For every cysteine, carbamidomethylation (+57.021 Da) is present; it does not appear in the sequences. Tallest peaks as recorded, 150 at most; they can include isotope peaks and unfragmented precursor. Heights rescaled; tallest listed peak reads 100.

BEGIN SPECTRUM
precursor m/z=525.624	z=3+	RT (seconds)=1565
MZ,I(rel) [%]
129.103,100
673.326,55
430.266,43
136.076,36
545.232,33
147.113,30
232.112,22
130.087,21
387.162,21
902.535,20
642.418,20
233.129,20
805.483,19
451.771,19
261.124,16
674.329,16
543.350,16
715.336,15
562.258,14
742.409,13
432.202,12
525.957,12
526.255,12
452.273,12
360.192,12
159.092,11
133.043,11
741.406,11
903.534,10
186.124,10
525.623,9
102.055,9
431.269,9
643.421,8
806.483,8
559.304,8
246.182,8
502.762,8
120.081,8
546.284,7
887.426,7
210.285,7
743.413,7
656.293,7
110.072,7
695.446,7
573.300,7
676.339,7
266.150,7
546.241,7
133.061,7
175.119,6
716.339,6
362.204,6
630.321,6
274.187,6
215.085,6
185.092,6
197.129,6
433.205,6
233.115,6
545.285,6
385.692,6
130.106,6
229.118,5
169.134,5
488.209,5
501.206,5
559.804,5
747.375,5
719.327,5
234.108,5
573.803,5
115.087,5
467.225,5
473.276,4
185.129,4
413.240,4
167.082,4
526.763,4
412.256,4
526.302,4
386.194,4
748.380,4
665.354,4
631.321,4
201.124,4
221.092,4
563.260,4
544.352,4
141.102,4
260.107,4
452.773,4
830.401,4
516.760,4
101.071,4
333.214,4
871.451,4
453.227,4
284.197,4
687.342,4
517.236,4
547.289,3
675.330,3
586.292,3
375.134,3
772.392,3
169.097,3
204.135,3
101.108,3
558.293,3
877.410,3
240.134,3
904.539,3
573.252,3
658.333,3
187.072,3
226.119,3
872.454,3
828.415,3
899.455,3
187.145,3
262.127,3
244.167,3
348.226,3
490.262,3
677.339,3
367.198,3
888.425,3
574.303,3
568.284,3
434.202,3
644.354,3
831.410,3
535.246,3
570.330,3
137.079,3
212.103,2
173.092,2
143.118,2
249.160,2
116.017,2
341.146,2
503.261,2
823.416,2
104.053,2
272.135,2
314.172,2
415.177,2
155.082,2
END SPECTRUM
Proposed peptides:
1. RDDTGKPYVLPSVK [firm]
Share of listed intensity explained: 58%; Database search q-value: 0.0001; Neutral mass: 1573.850 Da; Peptide ends: one end was not made by the enzyme; Order not shown by the fragments: R1-D2
Annotated peaks: Imm-K 101.108; y1-18 129.103; y1-17 130.087; y1-18 iso1 130.106; Imm-Y 136.076; Imm-Y iso1 137.079; y1 147.113; internal PS-18 167.082; internal PS 185.092; internal GK 186.124; internal PY-28 233.129; y2 246.182; internal PY 261.124; internal PY iso1 262.127; b2 272.135; y3 333.214; internal PYV 360.192; b7(2+) 385.692; b7(2+) iso1 386.194; b3 387.162; y4-18 412.256; y4-17 413.240; y4 430.266; y4 iso1 431.269; y8(2+) 451.771; y8(2+) iso1 452.273; y8(2+) iso2 452.773; b8(2+) 467.225; internal PYVL 473.276; b4 488.209; b9(2+) 516.760; a5 517.236; precursor(3+) 525.623; precursor(3+) iso1 525.957; y5 543.350; y5 iso1 544.352; b5 545.232; b5 iso1 546.241; internal PYVLP 570.330; b10(2+) 573.300; b10(2+) iso1 573.803; b10(2+) iso2 574.303; y6 642.418; y6 iso1 643.421; b6 673.326; b6 iso1 674.329; b6 iso2 675.330; y7 805.483; y7 iso1 806.483; y8 902.535; y8 iso1 903.534; y8 iso2 904.539

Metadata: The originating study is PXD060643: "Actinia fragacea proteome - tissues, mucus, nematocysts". The sample comes from Actinia fragacea. Peptides were generated by digestion with trypsin. Acquisition: HCD on Q Exactive HF.